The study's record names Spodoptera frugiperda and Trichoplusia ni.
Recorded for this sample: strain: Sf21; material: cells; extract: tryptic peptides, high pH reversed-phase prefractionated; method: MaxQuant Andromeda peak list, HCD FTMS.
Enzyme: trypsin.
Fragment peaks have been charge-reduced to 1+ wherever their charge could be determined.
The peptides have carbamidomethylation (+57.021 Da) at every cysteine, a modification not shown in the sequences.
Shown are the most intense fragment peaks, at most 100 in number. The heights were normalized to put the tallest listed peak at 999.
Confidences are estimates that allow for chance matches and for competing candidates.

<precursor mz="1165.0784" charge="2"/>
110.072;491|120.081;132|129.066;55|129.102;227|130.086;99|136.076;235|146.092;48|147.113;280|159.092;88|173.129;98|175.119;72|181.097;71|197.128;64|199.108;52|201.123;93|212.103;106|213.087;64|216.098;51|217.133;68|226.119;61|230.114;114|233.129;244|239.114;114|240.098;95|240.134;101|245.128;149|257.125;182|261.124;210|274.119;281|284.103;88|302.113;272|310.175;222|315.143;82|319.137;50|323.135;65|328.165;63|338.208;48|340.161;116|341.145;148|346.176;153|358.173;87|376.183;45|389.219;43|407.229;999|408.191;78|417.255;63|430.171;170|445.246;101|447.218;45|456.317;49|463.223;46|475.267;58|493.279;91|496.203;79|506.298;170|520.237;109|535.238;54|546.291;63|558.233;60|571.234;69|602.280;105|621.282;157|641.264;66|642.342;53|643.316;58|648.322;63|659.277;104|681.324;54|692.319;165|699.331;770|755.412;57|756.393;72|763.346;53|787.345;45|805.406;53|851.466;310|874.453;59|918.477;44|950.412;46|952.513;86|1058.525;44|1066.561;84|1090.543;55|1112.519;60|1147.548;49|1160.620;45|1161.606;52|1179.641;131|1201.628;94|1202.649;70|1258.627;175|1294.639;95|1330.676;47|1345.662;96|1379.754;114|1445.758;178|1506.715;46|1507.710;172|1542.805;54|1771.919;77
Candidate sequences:
* DWQQTQYTVLNTPTFVPYK 0.99
Modifications: none
Formula: C109H157N25O32
Calculated mass: 2328.1426 Da
Error: -0.2 ppm
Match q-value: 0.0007
Protein match: Hemolin (SFRICE_000573, A0A2H1VMQ7)
Protein positions: 747-765
Measured neutral mass: 2328.142 Da
Residues the ladder does not order: D1-W2, T8-V9, P13-F15
Explained peaks: Imm-F (120.08), y_1-H2O (129.10), y_1-NH3 (130.09), Imm-Y (136.08), y_1 (147.11), Imm-W (159.09), a_2 (274.12), b_2-H2O (284.10), b_2 (302.11), y_2 (310.18), int. PTF-H2O (328.17), int. QQT-H2O (340.16), int. PTF (346.18), int. QQT (358.17), y_3-H2O (389.22), y_3 (407.23), b_3 (430.17), int. PTFV (445.25), y_4 (506.30), b_4 (558.23), b_5-H2O (641.26), b_5 (659.28), b_6 (787.35), y_7 (851.47), y_8 (952.51), y_9 (1066.56), y_10 (1179.64), y_12 (1379.75), y_13 (1542.81), y_15 (1771.92)